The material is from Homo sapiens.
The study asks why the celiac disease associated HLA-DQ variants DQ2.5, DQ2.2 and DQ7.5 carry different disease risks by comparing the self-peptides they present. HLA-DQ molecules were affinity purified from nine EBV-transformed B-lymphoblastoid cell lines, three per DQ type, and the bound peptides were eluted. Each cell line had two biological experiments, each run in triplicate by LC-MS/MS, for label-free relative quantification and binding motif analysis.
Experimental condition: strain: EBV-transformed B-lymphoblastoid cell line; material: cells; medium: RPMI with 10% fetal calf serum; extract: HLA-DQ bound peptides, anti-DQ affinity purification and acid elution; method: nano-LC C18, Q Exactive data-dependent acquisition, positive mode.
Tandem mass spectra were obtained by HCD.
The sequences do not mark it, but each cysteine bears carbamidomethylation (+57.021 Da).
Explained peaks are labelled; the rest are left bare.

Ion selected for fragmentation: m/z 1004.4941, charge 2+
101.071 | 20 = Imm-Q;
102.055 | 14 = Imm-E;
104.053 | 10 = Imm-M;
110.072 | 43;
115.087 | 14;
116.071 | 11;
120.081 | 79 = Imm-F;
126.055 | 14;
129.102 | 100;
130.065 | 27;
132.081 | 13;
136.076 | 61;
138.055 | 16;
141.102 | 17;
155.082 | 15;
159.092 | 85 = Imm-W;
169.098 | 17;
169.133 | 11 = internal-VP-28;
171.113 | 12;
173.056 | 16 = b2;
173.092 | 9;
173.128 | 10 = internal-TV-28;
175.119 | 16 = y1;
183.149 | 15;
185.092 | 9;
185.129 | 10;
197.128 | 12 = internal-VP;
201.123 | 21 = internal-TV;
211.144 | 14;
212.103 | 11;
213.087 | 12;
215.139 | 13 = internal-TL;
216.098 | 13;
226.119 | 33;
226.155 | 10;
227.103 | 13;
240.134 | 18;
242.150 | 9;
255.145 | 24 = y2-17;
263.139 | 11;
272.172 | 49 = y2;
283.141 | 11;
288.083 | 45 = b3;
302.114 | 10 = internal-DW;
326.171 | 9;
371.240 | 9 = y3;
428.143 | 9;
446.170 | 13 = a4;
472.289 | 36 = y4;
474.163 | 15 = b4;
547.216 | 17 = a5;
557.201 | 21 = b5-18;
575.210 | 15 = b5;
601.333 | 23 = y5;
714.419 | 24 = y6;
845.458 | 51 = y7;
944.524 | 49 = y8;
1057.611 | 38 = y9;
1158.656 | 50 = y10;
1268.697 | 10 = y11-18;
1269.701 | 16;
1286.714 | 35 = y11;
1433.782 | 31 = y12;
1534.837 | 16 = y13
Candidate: N(+0.98)GDWTFQTLVMLETVPR [very high]
Molecular formula: C90H138N22O28S; Mass error: -1.8 ppm; Explained intensity: 60%; Order taken from the database: N1-G2